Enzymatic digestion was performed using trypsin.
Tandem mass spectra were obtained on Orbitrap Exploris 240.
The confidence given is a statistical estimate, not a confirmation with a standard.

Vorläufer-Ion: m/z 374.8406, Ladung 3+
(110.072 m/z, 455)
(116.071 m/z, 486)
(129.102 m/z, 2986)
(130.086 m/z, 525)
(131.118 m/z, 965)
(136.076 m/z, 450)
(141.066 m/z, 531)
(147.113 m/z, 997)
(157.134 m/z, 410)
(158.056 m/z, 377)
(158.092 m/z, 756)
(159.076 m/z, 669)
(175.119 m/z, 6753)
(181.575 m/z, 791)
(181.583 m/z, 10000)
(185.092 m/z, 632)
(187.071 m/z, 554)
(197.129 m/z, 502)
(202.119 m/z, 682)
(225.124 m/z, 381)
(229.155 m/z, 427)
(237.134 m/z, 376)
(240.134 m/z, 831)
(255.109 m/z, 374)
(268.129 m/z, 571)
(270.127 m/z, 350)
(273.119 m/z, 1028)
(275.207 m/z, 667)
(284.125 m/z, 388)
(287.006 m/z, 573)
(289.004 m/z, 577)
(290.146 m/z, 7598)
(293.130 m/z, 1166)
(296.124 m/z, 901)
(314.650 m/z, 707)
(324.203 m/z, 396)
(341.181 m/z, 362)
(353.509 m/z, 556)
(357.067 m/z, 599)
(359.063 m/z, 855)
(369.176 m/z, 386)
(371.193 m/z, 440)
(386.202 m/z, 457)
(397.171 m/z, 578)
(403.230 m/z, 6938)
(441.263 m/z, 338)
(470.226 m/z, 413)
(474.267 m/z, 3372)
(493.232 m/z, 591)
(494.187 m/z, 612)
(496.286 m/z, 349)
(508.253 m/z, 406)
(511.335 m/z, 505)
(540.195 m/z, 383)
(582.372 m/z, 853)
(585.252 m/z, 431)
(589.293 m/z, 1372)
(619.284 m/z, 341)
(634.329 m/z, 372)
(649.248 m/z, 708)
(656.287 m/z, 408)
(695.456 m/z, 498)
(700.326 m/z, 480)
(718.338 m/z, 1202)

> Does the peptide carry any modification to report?
Yes. Mods: oxidation on M1 and deamidation on N5.

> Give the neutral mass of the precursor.
1121.500 Da, which is the difference m/z − 1.00728 multiplied by 3.

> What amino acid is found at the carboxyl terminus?
The residue is arginine (R).

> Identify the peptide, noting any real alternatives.
#1 M[+15.9949]EKEN[+0.9840]ALDR	99%

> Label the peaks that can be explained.
mz,ion
175.119,y1
290.146,y2
403.230,y3
202.119,y3^2+
474.267,y4
589.293,y5
718.338,y6
649.248,b5
158.092,y1-NH3
273.119,y2-NH3
386.202,y3-NH3
700.326,y6-H2O
341.181,b3-CH4SO
470.226,b4-CH4SO
585.252,b5-CH4SO
656.287,b6-CH4SO
353.509,precursor-CH4SO^3+
159.076,internal N[+0.9840]A-CO
187.071,internal N[+0.9840]A

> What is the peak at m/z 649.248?
m/z 649.248 is identified as b5, representing the first 5 residues (MEKEN), charge 1+.

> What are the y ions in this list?
y1, y2, y3, y4, y5 and y6.